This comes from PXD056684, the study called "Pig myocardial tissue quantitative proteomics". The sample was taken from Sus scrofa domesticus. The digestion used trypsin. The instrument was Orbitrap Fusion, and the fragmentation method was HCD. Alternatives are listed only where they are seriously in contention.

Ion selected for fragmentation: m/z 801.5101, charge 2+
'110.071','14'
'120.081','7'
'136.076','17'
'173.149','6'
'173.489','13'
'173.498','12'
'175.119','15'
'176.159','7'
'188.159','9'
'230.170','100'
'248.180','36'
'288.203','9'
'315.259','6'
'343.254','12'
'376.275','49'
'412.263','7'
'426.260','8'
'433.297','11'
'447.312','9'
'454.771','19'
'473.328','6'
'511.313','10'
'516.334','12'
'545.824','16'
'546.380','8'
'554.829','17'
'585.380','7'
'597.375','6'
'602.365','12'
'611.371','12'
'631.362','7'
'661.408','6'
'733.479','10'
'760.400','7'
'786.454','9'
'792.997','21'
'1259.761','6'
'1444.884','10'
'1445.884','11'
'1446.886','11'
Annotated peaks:
y1 +K(tmt)	376.275
y4 +PFI	733.479
y9	1259.761
b1 +(tmt)-L	343.254
b3 +LE	585.380
a1	315.259
p-NH3^2	792.997
imm F	120.081
intact tag	230.170
Peptide call: (tmt)-LLEAGRPFIK(tmt) [90%]
Calculated monoisotopic mass: 1601.0070 Da; Backbone bonds with an ion: 4 of 9